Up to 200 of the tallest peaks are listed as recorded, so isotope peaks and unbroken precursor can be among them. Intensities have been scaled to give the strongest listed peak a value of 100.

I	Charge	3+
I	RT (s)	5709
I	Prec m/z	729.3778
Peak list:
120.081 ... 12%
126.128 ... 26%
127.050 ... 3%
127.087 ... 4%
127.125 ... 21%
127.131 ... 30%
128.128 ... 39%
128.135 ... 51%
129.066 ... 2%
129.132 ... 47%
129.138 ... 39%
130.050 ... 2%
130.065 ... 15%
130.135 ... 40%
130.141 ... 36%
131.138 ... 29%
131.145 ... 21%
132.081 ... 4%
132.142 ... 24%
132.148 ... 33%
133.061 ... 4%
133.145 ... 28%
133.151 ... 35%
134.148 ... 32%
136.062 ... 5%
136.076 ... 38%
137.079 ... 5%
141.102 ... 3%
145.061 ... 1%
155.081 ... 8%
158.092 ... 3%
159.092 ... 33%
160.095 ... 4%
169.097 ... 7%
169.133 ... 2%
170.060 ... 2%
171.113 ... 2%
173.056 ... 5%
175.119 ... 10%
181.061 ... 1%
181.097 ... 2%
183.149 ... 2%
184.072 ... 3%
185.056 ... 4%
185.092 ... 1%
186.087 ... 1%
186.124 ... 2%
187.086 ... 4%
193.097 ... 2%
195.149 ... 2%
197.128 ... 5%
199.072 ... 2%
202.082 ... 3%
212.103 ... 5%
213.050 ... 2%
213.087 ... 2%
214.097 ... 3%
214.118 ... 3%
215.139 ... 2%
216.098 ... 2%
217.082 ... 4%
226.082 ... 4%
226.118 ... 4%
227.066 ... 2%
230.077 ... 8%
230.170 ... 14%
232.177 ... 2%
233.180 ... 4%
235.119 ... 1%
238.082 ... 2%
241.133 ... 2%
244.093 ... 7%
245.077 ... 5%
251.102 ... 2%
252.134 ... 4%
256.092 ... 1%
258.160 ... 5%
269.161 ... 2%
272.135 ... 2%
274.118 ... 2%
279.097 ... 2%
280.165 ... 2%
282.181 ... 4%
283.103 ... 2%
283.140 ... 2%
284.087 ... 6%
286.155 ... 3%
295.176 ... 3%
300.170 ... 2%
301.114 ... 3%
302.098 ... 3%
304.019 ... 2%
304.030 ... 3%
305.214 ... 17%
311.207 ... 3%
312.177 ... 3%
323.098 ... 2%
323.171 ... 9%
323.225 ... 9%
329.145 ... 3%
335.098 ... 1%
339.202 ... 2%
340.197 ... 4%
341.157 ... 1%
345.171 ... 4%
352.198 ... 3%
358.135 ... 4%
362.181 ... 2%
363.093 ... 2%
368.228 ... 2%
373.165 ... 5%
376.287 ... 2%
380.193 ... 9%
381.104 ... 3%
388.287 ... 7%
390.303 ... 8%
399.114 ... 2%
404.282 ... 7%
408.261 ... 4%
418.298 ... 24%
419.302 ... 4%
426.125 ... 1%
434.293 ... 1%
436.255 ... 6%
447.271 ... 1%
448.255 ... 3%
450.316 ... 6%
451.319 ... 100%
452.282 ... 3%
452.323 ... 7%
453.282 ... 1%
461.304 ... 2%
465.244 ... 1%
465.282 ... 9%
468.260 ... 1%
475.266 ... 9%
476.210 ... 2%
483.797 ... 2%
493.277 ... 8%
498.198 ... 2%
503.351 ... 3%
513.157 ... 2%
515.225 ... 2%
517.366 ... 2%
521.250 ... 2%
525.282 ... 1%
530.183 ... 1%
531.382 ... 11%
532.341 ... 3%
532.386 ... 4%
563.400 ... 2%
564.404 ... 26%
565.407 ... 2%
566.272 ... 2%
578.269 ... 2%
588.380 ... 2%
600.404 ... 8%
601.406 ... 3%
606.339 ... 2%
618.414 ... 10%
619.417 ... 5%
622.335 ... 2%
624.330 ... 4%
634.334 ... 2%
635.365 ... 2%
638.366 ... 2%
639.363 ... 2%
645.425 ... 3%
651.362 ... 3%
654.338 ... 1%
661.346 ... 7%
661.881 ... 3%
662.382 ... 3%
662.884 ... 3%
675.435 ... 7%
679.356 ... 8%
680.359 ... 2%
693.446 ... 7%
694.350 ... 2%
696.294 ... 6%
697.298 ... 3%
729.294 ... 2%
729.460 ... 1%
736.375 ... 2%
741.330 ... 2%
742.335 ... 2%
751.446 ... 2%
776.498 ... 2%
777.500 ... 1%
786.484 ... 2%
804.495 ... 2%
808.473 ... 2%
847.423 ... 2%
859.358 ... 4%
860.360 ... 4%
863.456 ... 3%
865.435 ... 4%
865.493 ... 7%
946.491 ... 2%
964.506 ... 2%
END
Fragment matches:
- y1 +K[TMTpro], 451.319
- y2 +I, 564.404
- y3 +E, 693.446
- y4 +D, 808.473
- y5 +G, 865.493
- y9++, 661.346
- y11++ +WW, 847.423
- b2 +GP, 155.081
- b3 +G, 212.103
- b5 +PA, 380.193
- b6 +L, 493.277
- b7 +W, 679.356
- b8 +W, 865.435
- b9 +V, 964.506
- y1-NH3, 434.293
- y3-H2O, 675.435
- b5-H2O, 362.181
- b6-H2O, 475.266
- b9-H2O, 946.491
- a5, 352.198
- a6, 465.282
- a7, 651.362
- int(GPA), 226.118
- int(PGP), 252.134
- int(PAL), 282.181
- int(GDE-H2O), 284.087
- int(DQG), 301.114
- int(GDE), 302.098
- int(PGPA), 323.171
- int(VND), 329.145
- int(GPAL), 339.202
- int(NDQ), 358.135
- int(PGPAL), 436.255
- int(PALW), 468.260
- int(WVND), 515.225
- int(PGPALW), 622.335
- int(PALWW), 654.338
- immonium W, 159.092
- intact tag, 305.214
- reporter, 126.128
- reporter, 127.125
- reporter, 127.131
- reporter, 128.128
- reporter, 128.135
- reporter, 129.132
- reporter, 129.138
- reporter, 130.135
- reporter, 130.141
- reporter, 131.138
- reporter, 131.145
- reporter, 132.142
- reporter, 132.148
- reporter, 133.145
- reporter, 133.151
- reporter, 134.148
- immonium W iso1, 160.095
- y1 iso1, 452.323
- y2 iso1, 565.407
- b7 iso1, 680.359
Potential peptides:
#1 GPGPALWWVNDQGDEIK[TMTpro] [0.99]
Elemental formula: C94[13C]7H149N23[15N]2O29
Precursor error: -0.6 ppm
Bonds covered: 12 of 16
Residues whose order the peaks leave open: G1-P2, P4-A5, N10-Q12

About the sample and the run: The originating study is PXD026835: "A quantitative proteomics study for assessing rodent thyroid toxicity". The specimen is from Rattus norvegicus. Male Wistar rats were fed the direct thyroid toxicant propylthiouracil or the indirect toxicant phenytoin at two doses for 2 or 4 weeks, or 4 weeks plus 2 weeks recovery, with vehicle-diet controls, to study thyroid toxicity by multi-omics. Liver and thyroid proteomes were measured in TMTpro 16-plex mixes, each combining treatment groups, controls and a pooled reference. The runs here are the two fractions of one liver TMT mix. Sample conditions: strain: Wistar (RjHan:WI), male; material: liver; fraction: 2. The proteins were cleaved with trypsin. Precursors were fragmented using HCD; instrument: Q Exactive HF.